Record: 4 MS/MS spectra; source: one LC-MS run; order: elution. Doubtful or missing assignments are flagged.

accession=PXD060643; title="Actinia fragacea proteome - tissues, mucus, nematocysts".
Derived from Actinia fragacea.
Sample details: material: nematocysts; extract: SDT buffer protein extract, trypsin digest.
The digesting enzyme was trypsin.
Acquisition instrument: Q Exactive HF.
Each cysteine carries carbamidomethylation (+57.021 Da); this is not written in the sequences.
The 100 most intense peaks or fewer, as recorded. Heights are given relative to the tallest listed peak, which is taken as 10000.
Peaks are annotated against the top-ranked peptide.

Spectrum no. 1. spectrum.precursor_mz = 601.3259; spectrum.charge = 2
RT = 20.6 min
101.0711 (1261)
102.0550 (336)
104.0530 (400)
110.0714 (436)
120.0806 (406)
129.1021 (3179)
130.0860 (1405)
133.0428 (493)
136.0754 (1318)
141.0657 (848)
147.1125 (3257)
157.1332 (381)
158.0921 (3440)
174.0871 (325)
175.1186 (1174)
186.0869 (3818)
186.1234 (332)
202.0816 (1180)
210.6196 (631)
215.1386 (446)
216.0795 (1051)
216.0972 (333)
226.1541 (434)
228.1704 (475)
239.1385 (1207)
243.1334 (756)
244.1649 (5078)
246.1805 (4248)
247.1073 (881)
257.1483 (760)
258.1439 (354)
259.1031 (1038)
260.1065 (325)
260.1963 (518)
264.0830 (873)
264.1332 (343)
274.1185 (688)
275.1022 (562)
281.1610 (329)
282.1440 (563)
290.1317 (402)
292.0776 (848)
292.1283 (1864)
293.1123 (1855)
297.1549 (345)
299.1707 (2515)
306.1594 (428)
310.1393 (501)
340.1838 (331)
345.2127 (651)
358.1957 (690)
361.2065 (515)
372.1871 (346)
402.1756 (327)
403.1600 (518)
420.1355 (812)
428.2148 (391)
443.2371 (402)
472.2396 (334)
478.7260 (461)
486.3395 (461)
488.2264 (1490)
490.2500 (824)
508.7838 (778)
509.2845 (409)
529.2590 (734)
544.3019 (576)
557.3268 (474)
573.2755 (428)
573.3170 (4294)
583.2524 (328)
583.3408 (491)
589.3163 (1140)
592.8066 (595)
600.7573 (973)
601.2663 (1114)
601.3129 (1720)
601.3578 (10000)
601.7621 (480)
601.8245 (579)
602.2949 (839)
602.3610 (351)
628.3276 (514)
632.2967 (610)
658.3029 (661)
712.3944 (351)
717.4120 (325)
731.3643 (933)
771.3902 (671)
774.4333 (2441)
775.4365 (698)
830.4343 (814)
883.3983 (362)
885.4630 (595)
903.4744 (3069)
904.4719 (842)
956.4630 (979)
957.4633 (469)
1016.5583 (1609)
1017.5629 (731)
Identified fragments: no assignments
Best match: unknown

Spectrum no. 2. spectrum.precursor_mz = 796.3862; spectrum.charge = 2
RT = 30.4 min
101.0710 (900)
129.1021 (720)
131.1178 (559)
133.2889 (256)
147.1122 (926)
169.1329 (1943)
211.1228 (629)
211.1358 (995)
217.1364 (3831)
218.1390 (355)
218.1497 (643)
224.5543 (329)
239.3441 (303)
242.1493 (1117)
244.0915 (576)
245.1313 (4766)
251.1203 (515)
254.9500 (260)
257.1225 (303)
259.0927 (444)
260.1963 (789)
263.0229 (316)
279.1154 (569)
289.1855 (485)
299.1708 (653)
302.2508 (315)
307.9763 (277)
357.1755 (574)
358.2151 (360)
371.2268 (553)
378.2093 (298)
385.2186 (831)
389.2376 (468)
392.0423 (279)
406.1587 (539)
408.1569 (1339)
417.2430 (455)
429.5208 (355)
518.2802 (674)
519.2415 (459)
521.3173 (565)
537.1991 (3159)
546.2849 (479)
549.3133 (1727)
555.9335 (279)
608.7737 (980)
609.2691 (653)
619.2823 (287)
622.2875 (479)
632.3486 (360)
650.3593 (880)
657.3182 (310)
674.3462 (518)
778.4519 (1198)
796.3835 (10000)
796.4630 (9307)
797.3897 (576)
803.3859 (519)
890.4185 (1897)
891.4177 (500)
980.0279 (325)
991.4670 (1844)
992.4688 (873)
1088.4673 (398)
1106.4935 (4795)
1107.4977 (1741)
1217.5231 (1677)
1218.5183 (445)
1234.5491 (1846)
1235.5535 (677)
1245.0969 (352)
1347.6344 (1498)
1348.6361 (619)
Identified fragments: no assignments
Best match: unknown

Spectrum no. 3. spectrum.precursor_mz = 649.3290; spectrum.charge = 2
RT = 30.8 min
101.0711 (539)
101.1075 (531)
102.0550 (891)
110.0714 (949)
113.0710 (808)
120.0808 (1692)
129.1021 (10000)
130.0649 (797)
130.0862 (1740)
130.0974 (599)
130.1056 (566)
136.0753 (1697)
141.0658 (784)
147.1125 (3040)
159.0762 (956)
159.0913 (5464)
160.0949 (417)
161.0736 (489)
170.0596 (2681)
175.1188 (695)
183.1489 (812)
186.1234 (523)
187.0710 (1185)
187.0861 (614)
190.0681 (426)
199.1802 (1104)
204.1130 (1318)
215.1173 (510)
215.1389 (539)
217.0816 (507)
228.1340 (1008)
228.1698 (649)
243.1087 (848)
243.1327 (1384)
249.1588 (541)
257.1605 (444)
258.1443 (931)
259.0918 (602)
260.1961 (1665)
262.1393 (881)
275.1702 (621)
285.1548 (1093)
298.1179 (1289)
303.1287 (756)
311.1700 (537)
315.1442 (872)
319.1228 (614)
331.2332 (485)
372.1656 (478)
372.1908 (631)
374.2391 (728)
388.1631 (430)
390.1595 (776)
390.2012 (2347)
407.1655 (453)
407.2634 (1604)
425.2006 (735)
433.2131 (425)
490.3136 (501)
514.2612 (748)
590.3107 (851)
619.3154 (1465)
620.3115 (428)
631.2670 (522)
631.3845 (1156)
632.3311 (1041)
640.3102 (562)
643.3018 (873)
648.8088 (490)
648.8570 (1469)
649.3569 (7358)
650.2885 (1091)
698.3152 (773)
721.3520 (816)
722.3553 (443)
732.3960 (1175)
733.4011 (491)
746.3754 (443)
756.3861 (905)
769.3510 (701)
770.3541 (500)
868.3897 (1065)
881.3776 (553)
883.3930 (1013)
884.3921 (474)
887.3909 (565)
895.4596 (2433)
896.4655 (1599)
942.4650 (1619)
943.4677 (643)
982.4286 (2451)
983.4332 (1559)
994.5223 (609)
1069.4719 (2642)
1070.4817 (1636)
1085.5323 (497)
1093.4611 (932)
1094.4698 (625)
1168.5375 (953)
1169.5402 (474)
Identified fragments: 147.1125 y1+, 262.1393 y2+, 425.2006 y3+, 698.3152 y5+, 769.3510 y6+, 883.3930 y7+, 1069.4719 y8+, 1168.5375 y9+, 228.1698 b2+, 129.1021 y1-H2O+, 130.0862 y1-NH3+, 101.1075 a1+, 640.3102 prec-NH3++, 372.1656 int WNA, 136.0753 Imm-Y, 159.0913 Imm-W, 160.0949 Imm-W M+1, 770.3541 y6+ M+1, 884.3921 y7+ M+1, 1070.4817 y8+ M+1, 1169.5402 y9+ M+1
Best match: KVWNACLYDK isolated at M+1 99%

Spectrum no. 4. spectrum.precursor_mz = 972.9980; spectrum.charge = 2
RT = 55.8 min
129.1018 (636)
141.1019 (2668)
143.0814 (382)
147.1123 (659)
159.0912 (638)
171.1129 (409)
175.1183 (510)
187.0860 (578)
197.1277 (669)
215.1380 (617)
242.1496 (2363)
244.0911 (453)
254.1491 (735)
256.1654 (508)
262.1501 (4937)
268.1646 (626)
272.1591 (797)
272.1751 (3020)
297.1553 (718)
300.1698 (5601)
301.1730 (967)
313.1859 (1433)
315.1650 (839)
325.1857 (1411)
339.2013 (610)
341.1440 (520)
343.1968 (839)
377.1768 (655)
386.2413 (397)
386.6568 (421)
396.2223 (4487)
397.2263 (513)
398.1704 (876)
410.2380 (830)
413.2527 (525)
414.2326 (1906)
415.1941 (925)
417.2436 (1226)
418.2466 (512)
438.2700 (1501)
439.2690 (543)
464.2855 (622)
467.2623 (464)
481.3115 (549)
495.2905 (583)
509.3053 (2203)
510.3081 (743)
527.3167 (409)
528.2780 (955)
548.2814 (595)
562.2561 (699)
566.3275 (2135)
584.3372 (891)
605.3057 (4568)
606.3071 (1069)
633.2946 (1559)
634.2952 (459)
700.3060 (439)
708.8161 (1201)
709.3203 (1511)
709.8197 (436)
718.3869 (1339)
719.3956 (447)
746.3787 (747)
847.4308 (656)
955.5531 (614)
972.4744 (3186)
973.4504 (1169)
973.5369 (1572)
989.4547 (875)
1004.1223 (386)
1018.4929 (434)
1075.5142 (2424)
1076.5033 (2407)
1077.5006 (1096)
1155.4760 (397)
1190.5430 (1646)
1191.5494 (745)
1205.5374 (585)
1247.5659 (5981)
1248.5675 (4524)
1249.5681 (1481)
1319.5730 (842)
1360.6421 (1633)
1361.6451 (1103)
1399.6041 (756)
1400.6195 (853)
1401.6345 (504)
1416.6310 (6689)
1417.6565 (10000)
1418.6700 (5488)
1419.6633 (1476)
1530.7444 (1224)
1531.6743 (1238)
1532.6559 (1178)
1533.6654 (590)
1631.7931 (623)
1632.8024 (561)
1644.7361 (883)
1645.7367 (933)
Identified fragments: 147.1123 y1+, 417.2436 y4+, 548.2814 y5+, 605.3057 y6+, 718.3869 y7+, 847.4308 y8+, 1018.4929 y10+, 1075.5142 y11+, 1190.5430 y12+, 1247.5659 y13+, 1360.6421 y14+, 1417.6565 y15+, 1530.7444 y16+, 1631.7931 y17+, 143.0814 b2+, 242.1496 b3+, 313.1859 b4+, 414.2326 b5+, 527.3167 b6+, 584.3372 b7+, 129.1018 y1-H2O+, 343.1968 y3-NH3+, 396.2223 b5-H2O+, 509.3053 b6-H2O+, 566.3275 b7-H2O+, 171.1129 int AV, 197.1277 int TI-H2O, 215.1380 int TI, 244.0911 int NE, 254.1491 int VAT-H2O, 272.1591 int VAT, 397.2263 b5-H2O+ M+1, 418.2466 y4+ M+1, 510.3081 b6-H2O+ M+1, 606.3071 y6+ M+1, 719.3956 y7+ M+1, 1191.5494 y12+ M+1, 1248.5675 y13+ M+1, 1249.5681 y13+ M+2, 1361.6451 y14+ M+1, 1418.6700 y15+ M+1, 1419.6633 y15+ M+2, 1632.8024 y17+ M+1
Best match: AAVATIGIGDGGNEIGMGNVK isolated at M+1 99%